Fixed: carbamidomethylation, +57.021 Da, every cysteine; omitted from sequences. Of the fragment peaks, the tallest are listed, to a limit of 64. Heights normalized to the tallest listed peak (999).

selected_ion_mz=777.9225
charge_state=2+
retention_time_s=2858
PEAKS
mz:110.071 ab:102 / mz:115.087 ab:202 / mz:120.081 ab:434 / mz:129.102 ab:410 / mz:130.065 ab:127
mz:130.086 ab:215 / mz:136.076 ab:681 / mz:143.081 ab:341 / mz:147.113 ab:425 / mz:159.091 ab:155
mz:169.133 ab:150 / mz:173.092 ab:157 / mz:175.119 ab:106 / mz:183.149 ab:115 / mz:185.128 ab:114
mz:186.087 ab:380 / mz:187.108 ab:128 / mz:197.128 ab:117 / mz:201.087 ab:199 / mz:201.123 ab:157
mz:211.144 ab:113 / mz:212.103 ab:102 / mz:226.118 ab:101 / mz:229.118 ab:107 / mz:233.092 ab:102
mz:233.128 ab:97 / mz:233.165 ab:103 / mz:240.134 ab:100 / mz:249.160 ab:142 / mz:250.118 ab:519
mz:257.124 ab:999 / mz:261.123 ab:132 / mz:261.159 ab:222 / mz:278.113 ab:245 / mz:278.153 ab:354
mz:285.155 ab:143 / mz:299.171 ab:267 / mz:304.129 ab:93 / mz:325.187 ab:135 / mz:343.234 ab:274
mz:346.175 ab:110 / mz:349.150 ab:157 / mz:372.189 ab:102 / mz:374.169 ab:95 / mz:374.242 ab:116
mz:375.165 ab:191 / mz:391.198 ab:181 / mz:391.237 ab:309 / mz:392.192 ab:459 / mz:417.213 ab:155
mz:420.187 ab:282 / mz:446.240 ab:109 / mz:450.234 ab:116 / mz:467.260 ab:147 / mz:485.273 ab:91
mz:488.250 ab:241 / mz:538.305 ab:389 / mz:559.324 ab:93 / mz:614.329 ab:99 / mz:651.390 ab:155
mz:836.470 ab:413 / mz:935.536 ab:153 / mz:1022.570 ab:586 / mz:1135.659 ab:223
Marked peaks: {"a2": 115.09, "immonium F": 120.08, "y1-H2O": 129.10, "y1-NH3": 130.09, "immonium Y": 136.08, "b2": 143.08, "y1": 147.11, "internal AN": 186.09, "internal SV": 187.11, "internal LS": 201.12, "internal LF-CO": 233.17, "internal NY-CO": 250.12, "b3": 257.12, "y2-NH3": 261.12, "internal LF": 261.16, "internal NY": 278.11, "y2": 278.15, "internal VGQ": 285.16, "internal GQL": 299.17, "internal ANY": 349.15, "internal SVGQ": 372.19, "internal LFL": 374.24, "internal NYL": 391.20, "y3": 391.24, "a4": 392.19, "b4": 420.19, "internal GQLF": 446.24, "y4": 538.31, "y10-H2O(2+)": 559.32, "y5": 651.39, "y7": 836.47, "y8": 935.54, "y9": 1022.57, "y10": 1135.66}
Call: AANYLSVGQLFLMK (confidence 99%)
Theoretical neutral mass: 1553.8276 Da | Matched intensity: 72% | Neutral mass: 1553.830 Da | Order not fixed by the main ion series: G8-Q9

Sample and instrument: Cleaved with trypsin. Instrument = Q Exactive; fragmentation = HCD.